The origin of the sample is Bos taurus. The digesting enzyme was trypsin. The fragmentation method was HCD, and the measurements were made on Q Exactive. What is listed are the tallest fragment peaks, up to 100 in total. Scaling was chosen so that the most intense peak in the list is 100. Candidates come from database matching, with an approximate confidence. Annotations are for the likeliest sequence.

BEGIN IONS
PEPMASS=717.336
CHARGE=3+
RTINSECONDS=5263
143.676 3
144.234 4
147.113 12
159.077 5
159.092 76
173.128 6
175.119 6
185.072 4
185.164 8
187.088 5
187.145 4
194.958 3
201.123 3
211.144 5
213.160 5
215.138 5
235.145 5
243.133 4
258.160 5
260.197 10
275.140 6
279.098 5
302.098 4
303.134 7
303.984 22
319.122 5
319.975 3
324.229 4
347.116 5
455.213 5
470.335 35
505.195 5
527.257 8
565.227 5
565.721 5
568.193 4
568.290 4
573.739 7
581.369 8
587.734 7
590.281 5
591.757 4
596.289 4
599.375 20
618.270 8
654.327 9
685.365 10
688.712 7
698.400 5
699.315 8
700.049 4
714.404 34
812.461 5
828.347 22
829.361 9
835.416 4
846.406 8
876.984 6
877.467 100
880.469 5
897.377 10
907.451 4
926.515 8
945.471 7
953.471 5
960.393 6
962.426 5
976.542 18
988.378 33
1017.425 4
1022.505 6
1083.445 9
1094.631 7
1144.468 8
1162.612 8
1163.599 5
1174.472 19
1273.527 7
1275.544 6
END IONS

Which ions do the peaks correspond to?
y1: 147.113
immonium W: 159.092
y3^2: 187.145
PL internal: 211.144
y2: 260.197
YD internal: 279.098
EDG internal: 302.098
C[Carbamidomethyl]W-CO internal: 319.122
PLL internal: 324.229
C[Carbamidomethyl]W internal: 347.116
DEPL internal: 455.213
y4: 470.335
YDEP internal: 505.195
b4: 527.257
y5-H2O: 581.369
b9^2: 587.734
y5: 599.375
b6: 699.315
y6: 714.404
b7: 828.347
y7: 877.467
a8: 960.393
y8: 976.542
b8: 988.378
y9: 1162.612
b9: 1174.472
b10: 1273.527

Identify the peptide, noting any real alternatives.
LFHEDGEC[Carbamidomethyl]WVYDEPLLK
Match probability: 99%
Other contenders: none close

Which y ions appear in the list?
y1, y2, y3, y4, y5, y6, y7, y8 and y9.

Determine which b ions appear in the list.
b4, b6, b7, b8, b9 and b10.

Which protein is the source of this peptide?
Oxysterol-binding protein (OSBPL9, Q0P5N3), residues 723 to 739.

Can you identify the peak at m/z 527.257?
m/z: 527.257 | Ion: b4 | Description: the first 4 residues (LFHE), charge 1+